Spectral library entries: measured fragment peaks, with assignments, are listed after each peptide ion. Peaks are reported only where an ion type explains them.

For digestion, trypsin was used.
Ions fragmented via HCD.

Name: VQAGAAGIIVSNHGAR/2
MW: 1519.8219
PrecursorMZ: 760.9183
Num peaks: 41
110.071 4 imm H
143.118 5 int. GI-CO
171.113 4 int. GI
175.119 9 y1
200.103 20 int. QA
200.139 5 a2
211.108 21 b2-NH3
228.135 74 b2
257.125 7 int. QAG
271.141 9 int. AGAA
271.177 5 a3
299.172 24 b3
303.178 9 y3
328.161 16 int. QAGA
356.196 8 b4
427.232 14 b5
440.241 8 y4
470.272 4 a6
498.268 5 b6
512.290 5 y10^2
547.808 5 y11^2
555.287 8 b7
611.835 4 y13^2
640.381 4 a8
641.312 37 y6
647.356 9 y14^2
668.375 6 b8
702.380 7 y15-H2O^2
702.878 7 y15-NH3^2
740.381 50 y7
836.442 5 y8-NH3
853.466 93 y8
966.550 23 y9
1006.547 6 y10-NH3
1023.571 100 y10
1077.585 5 y11-NH3
1094.609 74 y11
1165.645 20 y12
1222.668 47 y13
1276.683 6 y14-NH3
1293.705 92 y14
Probability: 99%